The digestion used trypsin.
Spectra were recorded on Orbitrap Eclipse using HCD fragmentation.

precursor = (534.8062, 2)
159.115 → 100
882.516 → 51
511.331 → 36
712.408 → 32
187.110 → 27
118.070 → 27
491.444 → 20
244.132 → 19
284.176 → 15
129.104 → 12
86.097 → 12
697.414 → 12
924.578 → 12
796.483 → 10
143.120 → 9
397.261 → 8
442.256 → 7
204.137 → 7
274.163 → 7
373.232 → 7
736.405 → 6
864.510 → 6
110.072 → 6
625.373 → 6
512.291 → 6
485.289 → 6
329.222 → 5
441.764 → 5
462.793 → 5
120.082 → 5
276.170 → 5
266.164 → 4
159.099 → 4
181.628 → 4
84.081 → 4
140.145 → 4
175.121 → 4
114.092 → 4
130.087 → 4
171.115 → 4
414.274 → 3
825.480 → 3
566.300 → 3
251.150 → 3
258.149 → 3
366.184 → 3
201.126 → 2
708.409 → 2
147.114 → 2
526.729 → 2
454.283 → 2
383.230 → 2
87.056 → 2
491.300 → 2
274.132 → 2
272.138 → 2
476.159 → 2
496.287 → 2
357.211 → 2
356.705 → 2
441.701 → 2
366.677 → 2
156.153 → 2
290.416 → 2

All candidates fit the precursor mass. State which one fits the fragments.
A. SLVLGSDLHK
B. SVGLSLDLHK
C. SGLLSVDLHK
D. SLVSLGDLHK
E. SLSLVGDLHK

B
Count the b and y ions that match: 5 for A, 13 for B, 5 for C, 5 for D and 5 for E.

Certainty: 0.99
Peaks accounted for:
147.114  y1
284.176  y2
397.261  y3
512.291  y4
625.373  y5
712.408  y6
356.705  y6++
825.480  y7
882.516  y8
441.764  y8++
491.300  y9++
187.110  b2
244.132  b3
357.211  b4
129.104  y1-H2O
130.087  y1-NH3
266.164  y2-H2O
864.510  y8-H2O
159.115  a2
329.222  a4
143.120  int. GL-CO
171.115  int. GL
201.126  int. LS
258.149  int. GLS
366.184  int. DLH
84.081  imm K-NH3
86.097  imm L/I
110.072  imm H